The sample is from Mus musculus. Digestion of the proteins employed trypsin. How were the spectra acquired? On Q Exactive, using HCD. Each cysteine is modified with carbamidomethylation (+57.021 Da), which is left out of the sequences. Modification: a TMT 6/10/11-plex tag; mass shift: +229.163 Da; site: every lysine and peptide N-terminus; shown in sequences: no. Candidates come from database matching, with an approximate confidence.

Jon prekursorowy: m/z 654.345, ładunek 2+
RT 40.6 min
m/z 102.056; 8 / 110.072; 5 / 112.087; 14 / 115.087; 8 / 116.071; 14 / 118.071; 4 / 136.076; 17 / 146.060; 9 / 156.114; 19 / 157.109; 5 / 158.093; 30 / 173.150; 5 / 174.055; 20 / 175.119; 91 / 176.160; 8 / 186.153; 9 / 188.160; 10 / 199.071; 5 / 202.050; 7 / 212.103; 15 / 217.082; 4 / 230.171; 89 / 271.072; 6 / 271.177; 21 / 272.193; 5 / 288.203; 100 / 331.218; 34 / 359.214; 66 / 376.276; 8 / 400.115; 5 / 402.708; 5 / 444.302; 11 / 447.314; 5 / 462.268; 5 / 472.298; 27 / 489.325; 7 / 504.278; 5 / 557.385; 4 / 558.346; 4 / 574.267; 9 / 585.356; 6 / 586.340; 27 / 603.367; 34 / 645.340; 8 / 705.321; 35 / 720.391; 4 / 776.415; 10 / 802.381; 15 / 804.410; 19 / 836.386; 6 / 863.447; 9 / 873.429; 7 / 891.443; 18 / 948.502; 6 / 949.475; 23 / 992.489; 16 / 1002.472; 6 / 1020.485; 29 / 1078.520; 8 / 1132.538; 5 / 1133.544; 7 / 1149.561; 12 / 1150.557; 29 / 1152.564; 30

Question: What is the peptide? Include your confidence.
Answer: ELNW(diox)SELR
Certainty: 0.90

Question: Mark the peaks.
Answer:
102.056,E immonium
112.087,R-NH3 immonium
157.109,y1-H2O
158.093,y1-NH3
175.119,y1
199.071,internal-SE-H2O
217.082,internal-SE
230.171,tag ion
271.177,y2-NH3
288.203,y2
331.218,a1
359.214,b1
444.302,a2
472.298,b2
504.278,y4
558.346,a3
586.340,b3
645.340,p-H2O^2
705.321,y5-NH3
776.415,a4
804.410,b4
836.386,y6
863.447,a5
873.429,b5-H2O
891.443,b5
949.475,y7
992.489,a6
1002.472,b6-H2O
1020.485,b6

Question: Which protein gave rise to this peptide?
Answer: Glycerol-3-phosphate dehydrogenase, mitochondrial (Gpd2, Q64521), residues 580 to 587.

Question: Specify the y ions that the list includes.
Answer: y1, y2, y4, y6 and y7.

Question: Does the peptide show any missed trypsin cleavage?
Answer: Missed cleavages: none.

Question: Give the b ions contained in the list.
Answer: b1, b2, b3, b4, b5 and b6.